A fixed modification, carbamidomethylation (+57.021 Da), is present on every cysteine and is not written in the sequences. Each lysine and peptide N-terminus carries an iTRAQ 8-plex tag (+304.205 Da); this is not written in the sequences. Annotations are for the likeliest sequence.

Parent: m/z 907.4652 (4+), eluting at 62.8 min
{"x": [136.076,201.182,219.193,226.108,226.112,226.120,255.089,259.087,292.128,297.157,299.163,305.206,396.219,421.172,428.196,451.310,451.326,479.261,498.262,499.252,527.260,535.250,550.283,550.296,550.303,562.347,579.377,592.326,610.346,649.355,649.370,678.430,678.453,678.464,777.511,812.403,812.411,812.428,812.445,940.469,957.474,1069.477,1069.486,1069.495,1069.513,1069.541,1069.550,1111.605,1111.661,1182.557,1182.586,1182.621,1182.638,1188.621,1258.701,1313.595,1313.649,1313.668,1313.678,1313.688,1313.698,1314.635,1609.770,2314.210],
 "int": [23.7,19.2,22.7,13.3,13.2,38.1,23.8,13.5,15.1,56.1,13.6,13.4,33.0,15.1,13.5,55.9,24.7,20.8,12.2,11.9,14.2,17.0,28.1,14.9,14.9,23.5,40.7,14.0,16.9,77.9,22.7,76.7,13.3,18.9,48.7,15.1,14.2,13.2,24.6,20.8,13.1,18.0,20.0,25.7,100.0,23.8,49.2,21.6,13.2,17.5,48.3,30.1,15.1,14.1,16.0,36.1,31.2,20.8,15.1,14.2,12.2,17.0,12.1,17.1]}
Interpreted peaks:
| m/z | ion |
|---|---|
| 451.33 | y1 +K |
| 579.38 | y2 +Q |
| 678.45 | y3 +V |
| 777.51 | y4 +V |
| 1111.66 | y7 +GNY |
| 1258.70 | y8 +F |
| 2314.21 | y18 |
| 550.30 | b2 +NM |
| 649.37 | b3 +V |
| 812.43 | b4 +Y |
| 940.47 | b5 +Q |
| 1069.54 | b6 +E |
| 1182.62 | b7 +I |
| 1313.65 | b8 +M |
| 1609.77 | b11 +PQA |
| 562.35 | y2-NH3 |
| 297.16 | int. PQA |
| 421.17 | int. YQE |
| 428.20 | int. MPQA |
| 136.08 | imm. Y |
Top candidate: NMVYQEIMPQAVTLMTDVFGNYVVQK
Match confidence: confident, 99%
Formula: C149[13C]14H260N38[15N]2O46S3; Mass error: -13.5 ppm; Bond coverage: 14 of 25; Observed mass: 3625.832 Da

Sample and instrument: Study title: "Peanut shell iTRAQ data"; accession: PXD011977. Sample source (organism): Arachis hypogaea. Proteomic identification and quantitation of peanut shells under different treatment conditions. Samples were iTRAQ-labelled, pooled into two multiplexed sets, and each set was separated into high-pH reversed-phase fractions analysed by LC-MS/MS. For digestion, trypsin was used. MS/MS acquired on TripleTOF 5600.